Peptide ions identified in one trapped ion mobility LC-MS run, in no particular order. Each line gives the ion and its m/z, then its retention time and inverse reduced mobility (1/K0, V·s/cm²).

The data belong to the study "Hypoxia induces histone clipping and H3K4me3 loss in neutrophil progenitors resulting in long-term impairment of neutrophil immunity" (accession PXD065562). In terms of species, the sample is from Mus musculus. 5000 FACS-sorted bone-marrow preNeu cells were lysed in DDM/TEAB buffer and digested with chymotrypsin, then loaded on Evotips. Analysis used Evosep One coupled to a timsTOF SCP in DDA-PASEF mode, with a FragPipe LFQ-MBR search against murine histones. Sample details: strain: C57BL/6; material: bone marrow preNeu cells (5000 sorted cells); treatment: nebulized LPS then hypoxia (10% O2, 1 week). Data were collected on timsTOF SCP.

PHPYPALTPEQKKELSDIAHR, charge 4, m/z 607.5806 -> 1/K0 0.901, RT 17.3 min